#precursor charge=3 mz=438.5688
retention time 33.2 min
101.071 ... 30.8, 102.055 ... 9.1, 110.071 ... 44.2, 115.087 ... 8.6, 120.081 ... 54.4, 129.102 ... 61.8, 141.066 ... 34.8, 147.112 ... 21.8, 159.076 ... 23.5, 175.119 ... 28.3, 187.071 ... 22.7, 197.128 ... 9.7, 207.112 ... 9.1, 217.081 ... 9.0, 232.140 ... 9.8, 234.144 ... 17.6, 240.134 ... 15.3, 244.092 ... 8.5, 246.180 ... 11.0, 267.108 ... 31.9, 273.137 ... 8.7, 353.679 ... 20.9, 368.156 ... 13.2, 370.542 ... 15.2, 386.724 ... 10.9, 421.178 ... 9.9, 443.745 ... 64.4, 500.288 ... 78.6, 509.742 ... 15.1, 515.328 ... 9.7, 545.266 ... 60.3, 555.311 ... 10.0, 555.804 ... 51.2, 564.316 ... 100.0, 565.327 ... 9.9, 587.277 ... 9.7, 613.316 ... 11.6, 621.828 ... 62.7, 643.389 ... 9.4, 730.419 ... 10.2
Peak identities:
101.071  imm. Q
102.055  imm. E
159.076  a2
175.119  y1
187.071  b2
244.092  int(DQ)
386.724  y6++
443.745  y7++
500.288  y8++
555.311  y9-H2O++
555.804  y9-NH3++
564.316  y9++
613.316  y10-NH3++
621.828  y10++
Hits:
#1 ADQINALRQER | 99%
PTMs: none; Elemental formula: C53H92N20O19; Monoisotopic mass: 1312.6848 Da; Precursor mass error: -0.1 ppm; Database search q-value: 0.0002; Source protein: Alpha-1,4 glucan phosphorylase (AXG93_4145s1050, A0A176WM91); Measured neutral mass: 1312.685 Da; Order not shown by the fragments: A6-E10

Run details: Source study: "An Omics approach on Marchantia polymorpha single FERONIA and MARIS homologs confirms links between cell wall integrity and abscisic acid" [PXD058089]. Source organism: Marchantia polymorpha. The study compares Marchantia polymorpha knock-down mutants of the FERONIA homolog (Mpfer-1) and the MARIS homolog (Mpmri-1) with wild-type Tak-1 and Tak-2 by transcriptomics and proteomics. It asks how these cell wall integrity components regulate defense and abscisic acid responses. Sample conditions: run type: fraction series; material: thallus with rhizoids; pooled conditions: Tak-1, Tak-2, Mpfer-1, Mpmri-1; extract: strong cation exchange fractionation; fraction: SCX fraction 8. The protein sample was treated with trypsin for digestion. Mass spectrometer Q Exactive Plus, fragmentation HCD.